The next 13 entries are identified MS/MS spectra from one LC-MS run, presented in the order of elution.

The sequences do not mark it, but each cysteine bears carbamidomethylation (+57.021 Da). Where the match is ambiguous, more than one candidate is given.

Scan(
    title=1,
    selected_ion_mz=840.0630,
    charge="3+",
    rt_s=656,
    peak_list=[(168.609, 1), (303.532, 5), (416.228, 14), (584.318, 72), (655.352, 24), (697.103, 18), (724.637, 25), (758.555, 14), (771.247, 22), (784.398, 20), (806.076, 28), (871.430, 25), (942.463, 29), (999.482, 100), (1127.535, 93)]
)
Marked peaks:
416.228,y4
584.318,y6
655.352,y7
784.398,y8
871.430,y9
942.463,y10
999.482,y11
1127.535,y13
First choice: SKGGSGSAPSASTSASAGAGASEAPAPSGR - high, 90%
PTMs: none
Matched intensity: 77%
Backbone bonds with an ion: 8 of 29
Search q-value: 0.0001
Protein: Uncharacterized protein (CHLRE_12g510550v5, A0A2K3D2L5)
Position in protein: 348-377

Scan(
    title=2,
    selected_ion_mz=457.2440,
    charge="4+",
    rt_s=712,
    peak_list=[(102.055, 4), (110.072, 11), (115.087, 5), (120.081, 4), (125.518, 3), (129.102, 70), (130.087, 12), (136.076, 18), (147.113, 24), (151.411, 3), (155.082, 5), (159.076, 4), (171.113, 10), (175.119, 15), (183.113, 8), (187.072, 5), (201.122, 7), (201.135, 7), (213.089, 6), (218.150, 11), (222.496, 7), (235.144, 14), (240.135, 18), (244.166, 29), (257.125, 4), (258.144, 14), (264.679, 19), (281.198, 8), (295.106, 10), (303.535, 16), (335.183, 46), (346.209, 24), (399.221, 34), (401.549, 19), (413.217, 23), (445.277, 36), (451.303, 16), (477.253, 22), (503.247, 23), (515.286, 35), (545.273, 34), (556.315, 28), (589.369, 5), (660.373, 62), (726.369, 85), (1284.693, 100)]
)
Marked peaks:
147.113,y1
346.209,y3
445.277,y4
660.373,y7
726.369,b6
413.217,b7++
477.253,b8++
129.102,y1-H2O
130.087,y1-NH3
258.144,y2-NH3
183.113,b2-NH3
102.055,imm E
110.072,imm H
First choice: KAHLM[+15.9949]EVQVNGGTVAQK - high, 90%
PTMs: oxidation on M5
Matched intensity: 41%
Backbone bonds with an ion: 7 of 16
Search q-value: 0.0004

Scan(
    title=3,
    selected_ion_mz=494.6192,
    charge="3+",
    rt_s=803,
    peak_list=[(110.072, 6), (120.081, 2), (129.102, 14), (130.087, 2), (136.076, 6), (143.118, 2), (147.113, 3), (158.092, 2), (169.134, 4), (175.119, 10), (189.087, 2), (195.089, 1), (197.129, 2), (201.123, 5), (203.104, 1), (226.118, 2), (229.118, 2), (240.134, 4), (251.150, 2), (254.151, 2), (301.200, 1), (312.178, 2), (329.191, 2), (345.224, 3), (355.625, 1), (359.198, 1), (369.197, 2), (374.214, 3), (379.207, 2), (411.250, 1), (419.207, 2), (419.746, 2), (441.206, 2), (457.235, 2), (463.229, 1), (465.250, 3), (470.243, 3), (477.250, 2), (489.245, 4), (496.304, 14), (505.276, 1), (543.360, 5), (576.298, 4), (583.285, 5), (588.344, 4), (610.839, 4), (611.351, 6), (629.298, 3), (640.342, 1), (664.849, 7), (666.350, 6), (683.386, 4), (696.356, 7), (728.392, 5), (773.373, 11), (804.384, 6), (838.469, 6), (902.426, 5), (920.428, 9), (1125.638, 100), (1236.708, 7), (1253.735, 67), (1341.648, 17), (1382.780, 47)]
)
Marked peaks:
175.119,y1
345.224,y3
543.360,y5
1125.638,y10
1253.735,y11
1382.780,y12
229.118,b2
470.243,b8++
158.092,y1-NH3
1236.708,y11-NH3
683.386,y12-NH3++
201.123,a2
169.134,internal-PV-CO
197.129,internal-PV
583.285,internal-PVRDD
First choice: VEKPVRDDVVGLR - very high, 98%
PTMs: none
Matched intensity: 57%
Backbone bonds with an ion: 6 of 12
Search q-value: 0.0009
Protein: DNA-directed RNA polymerase subunit beta (CHLRE_07g322176v5, A0A2K3DJ39)
Position in protein: 88-100

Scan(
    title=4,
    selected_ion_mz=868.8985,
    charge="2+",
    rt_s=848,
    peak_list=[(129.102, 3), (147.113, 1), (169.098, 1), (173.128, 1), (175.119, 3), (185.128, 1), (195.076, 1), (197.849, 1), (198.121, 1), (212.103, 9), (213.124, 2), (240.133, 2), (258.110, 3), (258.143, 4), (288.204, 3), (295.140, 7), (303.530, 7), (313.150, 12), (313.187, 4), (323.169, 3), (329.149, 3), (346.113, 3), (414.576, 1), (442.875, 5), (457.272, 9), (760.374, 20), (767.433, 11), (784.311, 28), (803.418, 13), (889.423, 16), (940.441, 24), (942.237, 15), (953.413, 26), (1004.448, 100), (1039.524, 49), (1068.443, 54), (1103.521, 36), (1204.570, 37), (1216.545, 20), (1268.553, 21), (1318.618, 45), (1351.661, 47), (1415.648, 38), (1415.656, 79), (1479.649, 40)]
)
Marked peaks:
175.119,y1
288.204,y2
953.413,y7
1068.443,y8
1268.553,y10
1479.649,y12
258.143,b3
760.374,y6-CH4SO
1004.448,y8-CH4SO
1415.648,y12-CH4SO
240.133,b3-H2O
129.102,a2
First choice: GVTPNTVDENM[+15.9949]M[+15.9949]QLR - high, 90%
PTMs: oxidation on M11 and oxidation on M12
Matched intensity: 39%
Backbone bonds with an ion: 6 of 14
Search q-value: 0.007
Protein: histone deacetylase (CHLRE_09g387393v5, A0A2K3DDU4)
Position in protein: 75-89

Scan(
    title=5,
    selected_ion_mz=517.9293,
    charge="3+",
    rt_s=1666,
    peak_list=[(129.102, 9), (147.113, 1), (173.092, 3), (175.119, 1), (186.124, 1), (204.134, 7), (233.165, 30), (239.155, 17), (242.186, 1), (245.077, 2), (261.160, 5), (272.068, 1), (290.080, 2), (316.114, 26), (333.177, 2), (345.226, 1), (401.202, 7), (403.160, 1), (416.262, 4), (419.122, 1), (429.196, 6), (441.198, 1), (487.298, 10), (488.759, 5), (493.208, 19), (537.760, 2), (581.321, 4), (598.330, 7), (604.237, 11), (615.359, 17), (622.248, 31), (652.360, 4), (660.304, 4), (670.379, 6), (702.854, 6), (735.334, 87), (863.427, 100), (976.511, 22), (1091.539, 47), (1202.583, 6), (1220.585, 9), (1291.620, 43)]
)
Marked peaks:
147.113,y1
204.134,y2
333.177,y3
493.208,y4
622.248,y5
735.334,y6
863.427,y7
976.511,y8
488.759,y8++
1091.539,y9
1220.585,y10
1291.620,y11
702.854,y12++
261.160,b2
129.102,y1-H2O
186.124,y2-H2O
604.237,y5-H2O
537.760,y9-NH3++
1202.583,b10-NH3
233.165,a2
242.186,internal-IK
245.077,internal-ED
272.068,internal-EC-H2O
290.080,internal-EC
316.114,internal-AED
419.122,internal-ECE
429.196,internal-IAED
First choice: FIAEDIKIECEGK - very high, 99%
PTMs: only the fixed ones
Matched intensity: 84%
Backbone bonds with an ion: 12 of 12
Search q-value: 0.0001
Protein: Photosystem I reaction center subunit N, chloroplastic (psaN, Q9AXJ2)
Position in protein: 113-125
Likely co-fragmented peptide: GTTKPFSTLQAAVAR/3 at m/z 516.62, with y1 175.119, y3 345.226, y4 416.262, y5 487.298, y6 615.359

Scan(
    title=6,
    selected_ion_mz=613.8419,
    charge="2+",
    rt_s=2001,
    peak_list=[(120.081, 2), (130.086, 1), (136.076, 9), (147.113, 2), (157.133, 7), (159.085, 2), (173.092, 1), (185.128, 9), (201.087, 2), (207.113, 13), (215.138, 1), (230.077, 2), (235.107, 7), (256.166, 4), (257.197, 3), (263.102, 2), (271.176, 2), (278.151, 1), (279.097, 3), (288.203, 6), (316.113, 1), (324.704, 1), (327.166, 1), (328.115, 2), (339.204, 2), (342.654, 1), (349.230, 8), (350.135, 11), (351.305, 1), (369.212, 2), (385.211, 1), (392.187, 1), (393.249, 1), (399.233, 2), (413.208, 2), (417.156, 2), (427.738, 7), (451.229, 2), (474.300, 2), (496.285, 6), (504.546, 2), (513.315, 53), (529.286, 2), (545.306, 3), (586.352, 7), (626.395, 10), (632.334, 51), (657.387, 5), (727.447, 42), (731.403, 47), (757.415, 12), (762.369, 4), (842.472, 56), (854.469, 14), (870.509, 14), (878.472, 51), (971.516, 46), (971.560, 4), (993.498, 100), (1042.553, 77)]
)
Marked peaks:
288.203,y2
513.315,y5
626.395,y6
727.447,y7
842.472,y8
971.516,y9
1042.553,y10
185.128,b2
256.166,b3
385.211,b4
271.176,y2-NH3
399.233,y4-NH3
496.285,y5-NH3
157.133,a2
173.092,internal-AE-CO
201.087,internal-AE
215.138,internal-TL
316.113,internal-AED
339.204,internal-LPAG
First choice: ALAEDTLPAGLR - very high, 99%
PTMs: none
Matched intensity: 44%
Backbone bonds with an ion: 7 of 11
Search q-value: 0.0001
Protein: Cytochrome P450 (CHLRE_01g027550v5, A0A2K3E6G3)
Position in protein: 209-220
Likely co-fragmented peptide: AYDFVSQEIR/2 at m/z 614.30, with b2 235.107, b3 350.135, y4 545.306, y5 632.334, y6 731.403, y7 878.472, y8 993.498

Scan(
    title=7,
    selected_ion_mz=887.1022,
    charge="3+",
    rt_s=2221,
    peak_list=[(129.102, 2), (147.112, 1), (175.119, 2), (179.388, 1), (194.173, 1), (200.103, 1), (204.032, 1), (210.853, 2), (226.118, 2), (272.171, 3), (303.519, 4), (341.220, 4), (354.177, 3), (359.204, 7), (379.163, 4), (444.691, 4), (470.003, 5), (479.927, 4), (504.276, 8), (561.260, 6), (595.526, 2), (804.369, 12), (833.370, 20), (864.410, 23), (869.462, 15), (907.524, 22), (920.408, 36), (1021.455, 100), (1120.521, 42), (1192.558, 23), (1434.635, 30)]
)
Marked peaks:
175.119,y1
272.171,y2
359.204,y3
561.260,y5
833.370,y8
920.408,y9
1021.455,y10
1120.521,y11
1434.635,y14
341.220,b3
504.276,b4
226.118,internal-PQ
354.177,internal-PQQ
379.163,internal-NYT
First choice: LINYTPQQGPINEAVTSSNASDSPR - high, 90%
PTMs: none
Matched intensity: 69%
Backbone bonds with an ion: 11 of 24
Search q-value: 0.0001
Protein: Uncharacterized protein (CHLRE_17g721450v5, A0A2K3CQA5)
Position in protein: 518-542

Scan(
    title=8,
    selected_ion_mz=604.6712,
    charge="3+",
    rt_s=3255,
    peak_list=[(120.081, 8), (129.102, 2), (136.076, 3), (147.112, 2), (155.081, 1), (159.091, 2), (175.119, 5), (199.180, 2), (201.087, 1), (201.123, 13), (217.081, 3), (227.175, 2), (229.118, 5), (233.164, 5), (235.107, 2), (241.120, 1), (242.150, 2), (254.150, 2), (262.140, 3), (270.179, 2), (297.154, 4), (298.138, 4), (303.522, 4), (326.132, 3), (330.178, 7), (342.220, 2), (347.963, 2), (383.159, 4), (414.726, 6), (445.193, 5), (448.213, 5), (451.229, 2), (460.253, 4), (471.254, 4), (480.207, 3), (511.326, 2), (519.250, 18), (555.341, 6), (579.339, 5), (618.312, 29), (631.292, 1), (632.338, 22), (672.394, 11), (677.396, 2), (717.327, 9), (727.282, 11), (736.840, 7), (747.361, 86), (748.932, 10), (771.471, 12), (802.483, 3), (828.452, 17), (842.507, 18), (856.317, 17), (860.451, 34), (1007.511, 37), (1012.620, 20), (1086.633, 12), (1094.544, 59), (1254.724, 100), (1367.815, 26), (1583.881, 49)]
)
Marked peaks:
175.119,y1
1086.633,y11
579.339,y12++
1254.724,y13
1367.815,y14
748.932,y15++
1583.881,y16
229.118,b2
445.193,b4
298.138,b3-H2O
201.123,a2
242.150,internal-GAI
270.179,internal-IVG
297.154,internal-PAGA
First choice: DLSELPAGAIVGSASLRR - high, 90%
PTMs: none
Matched intensity: 32%
Backbone bonds with an ion: 7 of 17
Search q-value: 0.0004
Protein: Porphobilinogen deaminase, chloroplastic (CHLRE_16g663900v5, A8JFB1)
Position in protein: 156-173
Likely co-fragmented peptide: ISFIDLAGSER/2 at m/z 604.32, with y4 448.213, y5 519.250, y6 632.338, y7 747.361, y8 860.451, y9 1007.511, y10 1094.544

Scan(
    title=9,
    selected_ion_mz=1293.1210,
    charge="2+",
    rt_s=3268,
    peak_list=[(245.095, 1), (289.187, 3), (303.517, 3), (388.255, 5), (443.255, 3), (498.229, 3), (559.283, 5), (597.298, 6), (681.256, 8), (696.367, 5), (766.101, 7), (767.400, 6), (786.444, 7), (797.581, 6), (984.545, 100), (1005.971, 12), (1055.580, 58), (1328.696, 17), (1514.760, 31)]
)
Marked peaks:
289.187,y3
388.255,y4
786.444,y9
984.545,y11
1055.580,y12
1328.696,y14
1514.760,y16
559.283,b6-H2O
245.095,internal-PM[+15.9949]
498.229,internal-PTGGAN
681.256,internal-PM[+15.9949]SYAD
First choice: IAFSGTPM[+15.9949]SYADCIAPTGGANVVAAK - high, 90%
PTMs: oxidation on M8
Matched intensity: 83%
Backbone bonds with an ion: 7 of 25
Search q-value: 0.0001

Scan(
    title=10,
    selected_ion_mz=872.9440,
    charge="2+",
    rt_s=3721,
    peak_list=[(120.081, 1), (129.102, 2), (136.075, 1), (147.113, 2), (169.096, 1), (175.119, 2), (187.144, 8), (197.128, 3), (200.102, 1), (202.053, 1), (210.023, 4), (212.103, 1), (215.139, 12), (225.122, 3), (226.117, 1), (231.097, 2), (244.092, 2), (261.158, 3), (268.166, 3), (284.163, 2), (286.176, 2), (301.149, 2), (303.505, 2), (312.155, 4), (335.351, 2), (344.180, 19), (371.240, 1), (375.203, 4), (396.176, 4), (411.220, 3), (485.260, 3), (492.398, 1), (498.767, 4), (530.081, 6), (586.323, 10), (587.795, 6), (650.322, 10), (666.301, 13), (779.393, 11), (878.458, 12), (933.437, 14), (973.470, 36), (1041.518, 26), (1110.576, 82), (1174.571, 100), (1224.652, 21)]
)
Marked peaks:
147.113,y1
650.322,y5
1174.571,y10
587.795,y10++
215.139,b2
344.180,b3
129.102,y1-H2O
586.323,y5-CH4SO
1110.576,y10-CH4SO
197.128,b2-H2O
779.393,b7-H2O
187.144,a2
First choice: TLEINPENAIM[+15.9949]NELK - high, 90%
PTMs: oxidation on M11
Matched intensity: 58%
Backbone bonds with an ion: 5 of 14
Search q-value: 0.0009
Protein: Histidine kinase/HSP90-like ATPase domain-containing protein (CHLRE_09g386750v5, A8J1U1)
Position in protein: 606-620

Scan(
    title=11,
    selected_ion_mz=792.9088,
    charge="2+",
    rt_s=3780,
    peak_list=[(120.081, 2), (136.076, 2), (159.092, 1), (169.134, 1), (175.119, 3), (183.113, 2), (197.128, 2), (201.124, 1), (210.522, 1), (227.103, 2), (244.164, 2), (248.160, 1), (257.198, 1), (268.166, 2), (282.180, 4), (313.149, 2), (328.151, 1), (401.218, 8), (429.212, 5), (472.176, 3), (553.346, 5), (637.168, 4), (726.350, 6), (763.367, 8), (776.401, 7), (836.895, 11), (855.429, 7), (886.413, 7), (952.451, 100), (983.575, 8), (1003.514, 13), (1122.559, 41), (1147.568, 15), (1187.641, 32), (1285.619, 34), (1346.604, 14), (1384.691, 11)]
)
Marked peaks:
175.119,y1
726.350,y5
952.451,y7
1122.559,y9
1285.619,y10
1384.691,y11
201.124,b2
183.113,b2-H2O
282.180,b3-H2O
227.103,internal-PE
268.166,internal-GLP
328.151,internal-PET
136.076,imm Y
159.092,imm W
First choice: VTVYGLPETYTWR - very high, 99%
PTMs: none
Matched intensity: 57%
Backbone bonds with an ion: 6 of 12
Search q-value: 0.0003
Protein: RRM domain-containing protein (CHLRE_02g084750v5, A0A2K3E0V2)
Position in protein: 178-190

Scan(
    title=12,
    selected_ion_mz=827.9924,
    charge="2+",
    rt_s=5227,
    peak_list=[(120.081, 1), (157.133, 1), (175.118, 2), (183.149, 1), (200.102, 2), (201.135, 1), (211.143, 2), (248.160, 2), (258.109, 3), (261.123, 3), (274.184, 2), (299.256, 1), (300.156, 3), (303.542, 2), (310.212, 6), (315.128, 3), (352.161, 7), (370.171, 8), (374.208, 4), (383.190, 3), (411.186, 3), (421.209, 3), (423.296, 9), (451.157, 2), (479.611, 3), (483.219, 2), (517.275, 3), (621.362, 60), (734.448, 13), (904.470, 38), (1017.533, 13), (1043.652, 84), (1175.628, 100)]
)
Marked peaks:
248.160,y2
621.362,y5
734.448,y6
1043.652,y9
157.133,a2
183.149,internal-LP-CO
200.102,internal-AQ
211.143,internal-LP
258.109,internal-QE
261.123,internal-PY
300.156,internal-EGL
310.212,internal-PLV
315.128,internal-QEG
374.208,internal-LPY
423.296,internal-LPLV
First choice: LAQEGLPLVLPYITK - high, 90%
PTMs: none
Matched intensity: 50%
Backbone bonds with an ion: 4 of 14
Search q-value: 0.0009
Protein: SAM-dependent MTase RsmB/NOP-type domain-containing protein (CHLRE_03g179860v5, A0A2K3DXQ0)
Position in protein: 739-753

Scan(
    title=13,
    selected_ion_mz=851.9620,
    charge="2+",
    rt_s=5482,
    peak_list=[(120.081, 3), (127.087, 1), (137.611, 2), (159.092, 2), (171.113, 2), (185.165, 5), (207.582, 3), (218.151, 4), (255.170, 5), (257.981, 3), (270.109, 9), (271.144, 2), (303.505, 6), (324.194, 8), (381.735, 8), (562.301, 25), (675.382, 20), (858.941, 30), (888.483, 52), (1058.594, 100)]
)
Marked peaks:
218.151,y2
562.301,y5
675.382,y6
888.483,y8
1058.594,y10
185.165,a2
171.113,internal-LG
270.109,internal-GPD
159.092,imm W
First choice: VLGPDYGLNVISAWAK - high, 90%
PTMs: none
Matched intensity: 76%
Backbone bonds with an ion: 5 of 15
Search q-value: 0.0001
Protein: CBM20 domain-containing protein (CHLRE_17g719900v5, A0A2K3CQ83)
Position in protein: 124-139

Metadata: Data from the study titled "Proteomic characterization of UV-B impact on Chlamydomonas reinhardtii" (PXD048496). Taxon: Chlamydomonas reinhardtii. Conditions of this sample: material: cells, membrane-enriched pellet; treatment: control (UV-B blocked); time: 16 h; medium: High Salt Medium. Digestion enzyme: trypsin. The mass spectrometer was Q Exactive HF.